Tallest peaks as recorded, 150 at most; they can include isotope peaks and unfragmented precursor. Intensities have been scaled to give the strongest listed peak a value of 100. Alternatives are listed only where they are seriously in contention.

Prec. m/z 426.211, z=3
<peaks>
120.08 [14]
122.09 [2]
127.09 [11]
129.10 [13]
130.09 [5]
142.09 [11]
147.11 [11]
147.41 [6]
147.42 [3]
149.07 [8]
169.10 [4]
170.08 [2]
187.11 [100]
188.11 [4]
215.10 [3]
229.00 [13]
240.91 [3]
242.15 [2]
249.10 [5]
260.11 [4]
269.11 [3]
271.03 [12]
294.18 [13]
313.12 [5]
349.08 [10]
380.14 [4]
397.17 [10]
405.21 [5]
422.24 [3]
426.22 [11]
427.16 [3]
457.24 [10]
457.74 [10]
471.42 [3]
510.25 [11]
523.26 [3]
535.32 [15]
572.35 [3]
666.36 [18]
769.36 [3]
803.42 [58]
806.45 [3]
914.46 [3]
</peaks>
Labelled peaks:
* 147.11 = y1 +K
* 294.18 = y2 +F
* 422.24 = y3 +Q
* 535.32 = y4 +L
* 803.42 = y6 +HM
* 215.10 = b2 +DV
* 129.10 = y1-H2O
* 130.09 = y1-NH3
* 405.21 = y3-NH3
* 914.46 = y7-NH3
* 457.74 = y7-NH3++
* 187.11 = a2
* 260.11 = int. MQ
* 269.11 = int. HM
* 397.17 = int. MQH
* 510.25 = int. QHML
* 120.08 = immonium F
* 188.11 = a2 iso1
Ranked matches:
#1 DVMQHMLQFK (prob. 99%)
PTMs: none
Theoretical neutral mass: 1275.6104 Da
Bonds covered: 6 of 9
Neutral mass: 1275.611 Da
Order taken from the database: D1-V2, M3-Q4, H5-M6

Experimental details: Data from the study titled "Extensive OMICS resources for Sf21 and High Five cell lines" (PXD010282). Organisms in this study: Spodoptera frugiperda and Trichoplusia ni. Sample details: strain: High Five; material: cells; extract: tryptic peptides, high pH reversed-phase prefractionated; method: MaxQuant Andromeda peak list, HCD FTMS. Proteolysis was carried out with trypsin. Fragment m/z values are singly charged equivalents where a charge could be assigned, and as recorded otherwise.